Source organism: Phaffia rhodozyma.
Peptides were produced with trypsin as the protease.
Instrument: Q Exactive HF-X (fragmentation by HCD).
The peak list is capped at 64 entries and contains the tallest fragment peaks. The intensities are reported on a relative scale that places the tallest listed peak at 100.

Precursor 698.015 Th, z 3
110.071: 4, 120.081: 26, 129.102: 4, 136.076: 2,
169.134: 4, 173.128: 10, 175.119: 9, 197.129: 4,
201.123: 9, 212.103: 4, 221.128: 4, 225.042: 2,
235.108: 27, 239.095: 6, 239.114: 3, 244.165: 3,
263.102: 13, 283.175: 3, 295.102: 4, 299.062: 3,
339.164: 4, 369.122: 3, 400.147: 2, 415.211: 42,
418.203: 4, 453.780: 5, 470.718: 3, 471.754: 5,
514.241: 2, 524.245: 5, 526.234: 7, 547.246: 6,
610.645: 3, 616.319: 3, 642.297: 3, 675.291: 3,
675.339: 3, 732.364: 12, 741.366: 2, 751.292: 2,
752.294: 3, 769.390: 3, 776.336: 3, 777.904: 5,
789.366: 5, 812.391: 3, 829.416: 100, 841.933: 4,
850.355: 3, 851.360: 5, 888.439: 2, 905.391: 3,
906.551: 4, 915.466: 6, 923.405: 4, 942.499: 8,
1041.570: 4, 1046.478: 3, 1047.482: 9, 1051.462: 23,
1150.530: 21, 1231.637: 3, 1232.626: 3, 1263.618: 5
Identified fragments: 175.119 (y1 +R); 418.203 (y3 +NE); 547.246 (y4 +E); 675.339 (y5 +K); 732.364 (y6 +G); 829.416 (y7 +P); 415.211 (y7(2+)); 942.499 (y8 +L); 471.754 (y8(2+)); 1041.570 (y9 +V); 777.904 (y13(2+)); 841.933 (y15(2+) +GA); 915.466 (y16(2+) +F); 610.645 (y16(3+)); 263.102 (b2 +DF); 675.291 (b6); 776.336 (b7 +T); 923.405 (b8 +F); 1051.462 (b9 +Q); 526.234 (b9(2+)); 1150.530 (b10 +V); 1263.618 (b11 +L); 812.391 (y7-NH3); 769.390 (y13-NH3(2+)); 905.391 (b8-H2O); 235.108 (a2); 239.114 (internal-HT); 283.175 (internal-PGK); 514.241 (internal-HTFQ); 110.071 (imm(H)); 120.081 (imm(F))
Interpretation: DFFGAHTFQVLPGKENER - 99%
PTMs: none
Explained intensity: 73%
Bond coverage: 14 of 17
Organism: Phaffia rhodozyma
Measured neutral mass: 2091.023 Da